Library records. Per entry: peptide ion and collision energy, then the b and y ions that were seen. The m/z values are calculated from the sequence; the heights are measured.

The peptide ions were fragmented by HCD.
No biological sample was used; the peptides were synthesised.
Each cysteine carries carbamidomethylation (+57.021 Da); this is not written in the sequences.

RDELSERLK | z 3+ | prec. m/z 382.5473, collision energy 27
1) 147.1128=90 [y1]
2) 201.0926=10 [b3²⁺]
3) 208.6526=40 [y3²⁺]
4) 260.1969=20 [y2]
5) 272.1353=200 [b2]
6) 273.1739=20 [y4²⁺]
7) 301.1506=20 [b5²⁺]
8) 316.6899=150 [y5²⁺]
9) 373.2320=90 [y6²⁺]
10) 401.1779=999 [b3]
11) 416.2980=80 [y3]
12) 437.7533=10 [y7²⁺]
13) 443.7225=330 [b7²⁺]
14) 500.2645=90 [b8²⁺]
15) 514.2620=190 [b4]
16) 545.3406=170 [y4]
17) 601.2940=20 [b5]
18) 632.3726=380 [y5]
19) 730.3366=20 [b6]
20) 745.4567=10 [y6]

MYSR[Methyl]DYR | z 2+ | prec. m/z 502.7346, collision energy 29
1) 175.1190=60 [y1]
2) 295.1111=20 [b2]
3) 338.1823=999 [y2]
4) 355.6826=10 [y5²⁺]
5) 453.2092=10 [y3]
6) 667.2868=829 [b5]
7) 830.3502=20 [b6]

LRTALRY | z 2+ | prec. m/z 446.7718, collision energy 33
1) 182.0812=370 [y1]
2) 270.1924=190 [b2]
3) 338.1823=60 [y2]
4) 356.2348=440 [b6²⁺]
5) 371.2401=60 [b3]
6) 390.2298=110 [y6²⁺]
7) 442.2773=330 [b4]
8) 451.2664=70 [y3]
9) 522.3035=190 [y4]
10) 555.3613=490 [b5]
11) 623.3511=999 [y5]

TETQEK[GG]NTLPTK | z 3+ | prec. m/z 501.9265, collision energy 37
1) 147.1128=230 [y1]
2) 231.0975=280 [b2]
3) 248.1605=250 [y2]
4) 332.1452=20 [b3]
5) 345.2133=999 [y3]
6) 458.2973=130 [y4]
7) 460.2038=20 [b4]
8) 559.3450=90 [y5]
9) 589.2464=20 [b5]
10) 673.3879=150 [y6]
11) 915.5258=40 [y7]
12) 1044.5684=80 [y8]

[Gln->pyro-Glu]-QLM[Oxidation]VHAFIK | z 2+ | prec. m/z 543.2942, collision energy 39
1) 147.1128=999 [y1]
2) 225.1234=60 [b2]
3) 260.1969=390 [y2]
4) 357.7185=30 [y6²⁺]
5) 372.1588=829 [b3]
6) 407.2653=200 [y3]
7) 431.2362=40 [y7²⁺]
8) 471.2272=50 [b4]
9) 478.3024=230 [y4]
10) 608.2861=589 [b5]
11) 679.3232=629 [b6]
12) 714.4297=80 [y6]
13) 826.3916=300 [b7]
14) 939.4757=30 [b8]

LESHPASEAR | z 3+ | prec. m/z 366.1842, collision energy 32
1) 175.1190=70 [y1]
2) 243.1339=20 [b2]
3) 246.1561=190 [y2]
4) 315.6639=80 [y6²⁺]
5) 384.1934=60 [y7²⁺]
6) 427.7094=10 [y8²⁺]
7) 462.2307=110 [y4]
8) 492.2307=20 [y9²⁺]
9) 533.2678=140 [y5]
10) 630.3206=999 [y6]
11) 767.3795=10 [y7]